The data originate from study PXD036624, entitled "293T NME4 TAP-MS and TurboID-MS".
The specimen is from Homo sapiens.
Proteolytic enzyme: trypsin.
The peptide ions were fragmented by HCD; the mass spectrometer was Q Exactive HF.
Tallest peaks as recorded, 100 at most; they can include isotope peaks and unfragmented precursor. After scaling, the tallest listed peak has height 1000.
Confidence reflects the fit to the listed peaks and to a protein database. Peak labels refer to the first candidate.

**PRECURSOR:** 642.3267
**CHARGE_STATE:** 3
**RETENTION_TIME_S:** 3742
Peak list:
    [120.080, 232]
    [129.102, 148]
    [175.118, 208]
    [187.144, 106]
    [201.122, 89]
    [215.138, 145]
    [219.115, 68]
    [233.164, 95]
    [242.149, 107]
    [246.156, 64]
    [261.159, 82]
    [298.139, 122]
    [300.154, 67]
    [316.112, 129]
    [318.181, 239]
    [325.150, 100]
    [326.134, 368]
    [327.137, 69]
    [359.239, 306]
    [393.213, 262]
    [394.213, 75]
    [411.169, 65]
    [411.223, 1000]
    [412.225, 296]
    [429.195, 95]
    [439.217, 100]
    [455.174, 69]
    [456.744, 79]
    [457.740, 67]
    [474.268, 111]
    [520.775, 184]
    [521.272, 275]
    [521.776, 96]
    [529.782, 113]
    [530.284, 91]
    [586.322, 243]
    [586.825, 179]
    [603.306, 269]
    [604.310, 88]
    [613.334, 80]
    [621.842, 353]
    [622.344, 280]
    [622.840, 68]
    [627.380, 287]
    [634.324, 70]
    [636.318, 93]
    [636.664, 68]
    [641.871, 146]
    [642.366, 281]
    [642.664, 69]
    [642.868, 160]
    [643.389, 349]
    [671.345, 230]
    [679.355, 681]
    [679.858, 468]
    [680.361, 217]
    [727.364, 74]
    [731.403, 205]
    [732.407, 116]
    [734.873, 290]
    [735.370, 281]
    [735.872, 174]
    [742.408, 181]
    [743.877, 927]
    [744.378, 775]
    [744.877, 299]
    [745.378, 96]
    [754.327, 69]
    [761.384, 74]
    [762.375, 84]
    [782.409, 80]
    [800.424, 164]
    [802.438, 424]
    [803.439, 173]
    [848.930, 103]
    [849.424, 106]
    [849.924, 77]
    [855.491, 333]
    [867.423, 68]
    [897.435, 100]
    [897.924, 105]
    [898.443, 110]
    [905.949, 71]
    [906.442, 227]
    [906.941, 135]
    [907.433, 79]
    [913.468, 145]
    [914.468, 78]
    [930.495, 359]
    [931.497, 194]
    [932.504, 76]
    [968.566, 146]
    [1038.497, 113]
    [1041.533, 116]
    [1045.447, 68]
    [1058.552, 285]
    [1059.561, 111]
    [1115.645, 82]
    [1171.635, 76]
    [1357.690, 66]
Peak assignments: y1 +R 175.118, y2 +A 246.156, y3 +L 359.239, y4 +D 474.268, y5 +E 603.306, y6 +K 731.403, y7 +A 802.438, y8 +Q 930.495, y9 +Q 1058.552, y9 2+ 529.782, y10 +L 1171.635, y10 2+ 586.322, y11 2+ +A 621.842, y12 +D 1357.690, y12 2+ 679.355, y13 2+ +E 743.877, y14 2+ +L 800.424, y16 2+ +N(-nh3)D 906.442, b3 +LN(-nh3)D 326.134, b4 +L 439.217, b7 +EDA 754.327, y7-NH3 2+ 393.213, y8-NH3 913.468, y8-H2O 2+ 456.744, y9-NH3 1041.533, y9-H2O 2+ 520.775, y9-NH3 2+ 521.272, y11-NH3 2+ 613.334, y13-H2O 2+ 734.873, y15-H2O 2+ 848.930, y16-H2O 2+ 897.435, y16-NH3 2+ 897.924, a3 298.139, a4 411.223, prec-H2O 3+ 636.318, int(LQ) 242.149, int(DAL) 300.154, int(EDA) 316.112, int(LEDA) 429.195, int(N(-nh3)DLE) 455.174, b3 M+1 327.137, a4 M+1 412.225, y9-NH3 2+ M+1 521.776, y9 2+ M+1 530.284, y10 2+ M+1 586.825, y5 M+1 604.310, y11 2+ M+1 622.344, y11 2+ M+2 622.840, y12 2+ M+1 679.858, y12 2+ M+2 680.361, y6 M+1 732.407, y13-H2O 2+ M+1 735.370, y13-H2O 2+ M+2 735.872, y13 2+ M+1 744.378, y13 2+ M+2 744.877, y13 2+ M+3 745.378, y7 M+1 803.439, y15-H2O 2+ M+1 849.424, y15-H2O 2+ M+2 849.924, y16 2+ M+1 906.941, y8-NH3 M+1 914.468, y8 M+1 931.497, y8 M+2 932.504, y9 M+1 1059.561
Match: LN(-nh3)DLEDALQQAKEDLAR
P(correct): 70%
Competing matches: nothing close
Observed mass: 1923.958 Da